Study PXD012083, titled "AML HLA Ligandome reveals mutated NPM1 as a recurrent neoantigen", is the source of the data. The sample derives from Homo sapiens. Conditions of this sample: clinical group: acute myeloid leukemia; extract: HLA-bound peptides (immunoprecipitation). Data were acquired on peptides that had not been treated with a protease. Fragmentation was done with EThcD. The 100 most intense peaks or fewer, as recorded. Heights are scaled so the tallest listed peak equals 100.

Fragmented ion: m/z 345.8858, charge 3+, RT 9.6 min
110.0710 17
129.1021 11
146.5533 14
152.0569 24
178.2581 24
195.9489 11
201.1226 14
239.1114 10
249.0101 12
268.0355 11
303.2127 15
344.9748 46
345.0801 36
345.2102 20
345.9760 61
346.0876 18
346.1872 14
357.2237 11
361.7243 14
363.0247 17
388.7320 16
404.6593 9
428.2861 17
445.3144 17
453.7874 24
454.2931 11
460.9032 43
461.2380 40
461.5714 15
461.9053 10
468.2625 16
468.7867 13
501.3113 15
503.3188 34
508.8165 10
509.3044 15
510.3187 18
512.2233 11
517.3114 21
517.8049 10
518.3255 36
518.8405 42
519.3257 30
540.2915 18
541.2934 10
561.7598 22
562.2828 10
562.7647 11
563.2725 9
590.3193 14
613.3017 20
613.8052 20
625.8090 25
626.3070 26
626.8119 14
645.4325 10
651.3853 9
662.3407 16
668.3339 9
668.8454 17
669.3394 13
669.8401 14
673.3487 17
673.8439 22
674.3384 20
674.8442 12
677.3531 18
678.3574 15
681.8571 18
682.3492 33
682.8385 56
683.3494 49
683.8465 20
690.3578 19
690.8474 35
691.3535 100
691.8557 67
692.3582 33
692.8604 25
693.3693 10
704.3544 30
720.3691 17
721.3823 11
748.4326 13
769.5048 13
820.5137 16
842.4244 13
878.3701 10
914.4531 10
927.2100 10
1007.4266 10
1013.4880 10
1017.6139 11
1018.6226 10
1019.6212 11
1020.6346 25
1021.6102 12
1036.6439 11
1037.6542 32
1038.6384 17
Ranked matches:
- VTLPKGRHK (90%)
Elemental formula: C46H82N16O11 | Theoretical neutral mass: 1034.6349 Da | Error: +0.6 ppm | Backbone bonds with an ion: 6 of 8 | Order taken from the database: K5-R7
Ion assignments:
| m/z | ion |
|---|---|
| 361.7243 | y6^2 |
| 468.7867 | y8^2 |
| 201.1226 | b2 |
| 428.2861 | c4 |
| 769.5048 | c7 |
| 453.7874 | c8^2 |
| 129.1021 | y1-H2O |
| 820.5137 | z7+H |
| 518.3255 | p^2 |
| 110.0710 | H immonium |
| 454.2931 | c8^2 isotope |